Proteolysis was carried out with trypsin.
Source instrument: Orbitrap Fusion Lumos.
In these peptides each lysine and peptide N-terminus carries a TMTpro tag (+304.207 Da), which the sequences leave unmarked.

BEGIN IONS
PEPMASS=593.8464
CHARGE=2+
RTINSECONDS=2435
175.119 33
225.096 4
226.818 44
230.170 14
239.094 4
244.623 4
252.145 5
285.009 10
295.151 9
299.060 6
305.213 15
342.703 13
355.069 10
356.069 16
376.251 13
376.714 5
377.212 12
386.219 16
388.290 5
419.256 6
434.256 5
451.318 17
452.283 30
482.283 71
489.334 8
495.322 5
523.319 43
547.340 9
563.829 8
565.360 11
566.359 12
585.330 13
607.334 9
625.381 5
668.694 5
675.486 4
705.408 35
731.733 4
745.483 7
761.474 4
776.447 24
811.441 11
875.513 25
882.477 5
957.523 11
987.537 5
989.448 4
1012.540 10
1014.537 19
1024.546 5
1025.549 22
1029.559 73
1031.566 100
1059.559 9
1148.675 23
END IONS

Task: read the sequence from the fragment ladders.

Taking the precursor at m/z 593.8464 with its charge of 2+, we get a neutral mass of 1185.678 Da.

y ions: C-terminus first, starting mass water plus a proton (19.018):
y1 175.119: +156.101 = R
y? 482.283: +307.164 = a gap (residues unknown)
y? 811.441: +329.158 = a gap (residues unknown)
MH+ minus the last y ion: 375.24 = A with the terminal +304.21

Beginning at a proton (1.007), read the b ions from the N-terminus:
b1 376.251: +375.244 = A with the terminal +304.21
b2 489.334: +113.083 = L/I
b4 705.408: +216.074 = a gap consistent with C + L/I, or D + T, or E + S
b5 776.447: +71.039 = A
b6 875.513: +99.066 = V
Mass difference, last b ion to MH+ minus H2O: 293.16 = a gap consistent with H + R

Across the two ladders, b 875.513 to the complement of y 175.119: 137.06 = H

These singly charged ions give only part of the sequence: AL(216.074 Da)AVHR. L stands for leucine or isoleucine, which have the same mass.

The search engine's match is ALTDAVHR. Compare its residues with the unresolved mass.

216.074 Da is TD, whose residues add up to 216.075.
Total: 1185.679 Da calculated, 1185.678 Da from the precursor.

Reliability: high
Assignments: 175.12 is y1 | 295.15 is y2-NH3 | 305.21 is cleaved tag | 376.25 is b1 | 482.28 is y4 | 489.33 is b2 | 585.33 is prec-NH3^2 | 705.41 is b4 | 776.45 is b5 | 811.44 is y7 | 875.51 is b6